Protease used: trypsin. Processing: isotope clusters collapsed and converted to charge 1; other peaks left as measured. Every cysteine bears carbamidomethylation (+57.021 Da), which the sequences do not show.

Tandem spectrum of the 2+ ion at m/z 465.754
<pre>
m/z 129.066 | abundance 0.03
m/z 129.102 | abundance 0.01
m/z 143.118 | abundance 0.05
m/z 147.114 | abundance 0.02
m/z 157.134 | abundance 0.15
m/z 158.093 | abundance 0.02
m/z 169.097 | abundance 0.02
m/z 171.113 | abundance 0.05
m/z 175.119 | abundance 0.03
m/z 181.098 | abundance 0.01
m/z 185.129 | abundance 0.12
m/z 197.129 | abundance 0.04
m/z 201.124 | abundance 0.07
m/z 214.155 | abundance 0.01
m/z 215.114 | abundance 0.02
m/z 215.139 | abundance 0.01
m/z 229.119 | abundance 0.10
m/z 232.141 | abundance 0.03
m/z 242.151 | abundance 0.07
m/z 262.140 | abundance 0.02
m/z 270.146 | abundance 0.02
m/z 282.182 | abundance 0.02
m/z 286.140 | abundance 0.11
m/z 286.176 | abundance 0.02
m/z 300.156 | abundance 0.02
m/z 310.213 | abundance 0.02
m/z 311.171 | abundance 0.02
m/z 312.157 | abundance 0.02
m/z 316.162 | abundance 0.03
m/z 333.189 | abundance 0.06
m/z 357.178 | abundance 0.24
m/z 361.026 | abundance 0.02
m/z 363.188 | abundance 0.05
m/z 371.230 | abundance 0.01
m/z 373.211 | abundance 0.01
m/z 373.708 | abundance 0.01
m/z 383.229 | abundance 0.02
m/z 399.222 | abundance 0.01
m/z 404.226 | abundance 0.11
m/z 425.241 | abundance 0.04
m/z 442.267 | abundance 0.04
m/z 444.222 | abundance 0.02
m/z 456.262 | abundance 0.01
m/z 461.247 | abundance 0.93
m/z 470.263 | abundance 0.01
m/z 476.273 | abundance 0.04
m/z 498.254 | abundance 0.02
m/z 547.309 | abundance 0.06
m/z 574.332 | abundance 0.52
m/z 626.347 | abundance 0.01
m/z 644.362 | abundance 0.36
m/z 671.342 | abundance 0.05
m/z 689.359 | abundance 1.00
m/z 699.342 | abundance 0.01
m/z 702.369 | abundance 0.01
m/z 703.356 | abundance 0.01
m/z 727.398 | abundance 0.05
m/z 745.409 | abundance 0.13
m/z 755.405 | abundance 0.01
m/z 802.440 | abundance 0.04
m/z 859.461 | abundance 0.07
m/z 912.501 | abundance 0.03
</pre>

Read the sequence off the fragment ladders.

Precursor neutral mass is 929.493 Da (m/z 465.754, charge state 2+).

The y series is read from the C-terminus and starts from water plus a proton (19.018):
y1 175.119: +156.101 = R
y2 232.141: +57.022 = G
y3 333.189: +101.048 = T
y4 404.226: +71.037 = A
y5 461.247: +57.021 = G
y6 574.332: +113.085 = L/I
y7 689.359: +115.027 = D
y8 802.440: +113.081 = L/I
y9 859.461: +57.021 = G
MH+ - last y ion: 71.04 = A

Reading the b ions from the N-terminus, with a proton (1.007) as the start:
b? 129.066: +128.059 = tentatively Q, or A + G, order unknown
b? 242.151: +113.085 = L/I
b? 357.178: +115.027 = D
b? 470.263: +113.085 = L/I

Peptide matched to the spectrum: AGIDLGATGR, computed mass 929.493 Da. Caveat: nothing in these steps tells L from I.

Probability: 99%
Matched peaks: y1 at 175.12 | y2 at 232.14 | y3 at 333.19 | y4 at 404.23 | y5 at 461.25 | y6 at 574.33 | y7 at 689.36 | y8 at 802.44 | y9 at 859.46 | b2 at 129.07 | b3 at 242.15 | b4 at 357.18 | b5 at 470.26 | y1-NH3 at 158.09 | y2-NH3 at 215.11 | y3-NH3 at 316.16 | y5-NH3 at 444.22 | y7-H2O at 671.34 | a3 at 214.16 | a5 at 442.27 | GI-CO internal at 143.12 | GI internal at 171.11 | ID-CO internal at 201.12 | ID internal at 229.12 | GID internal at 286.14 | GIDL internal at 399.22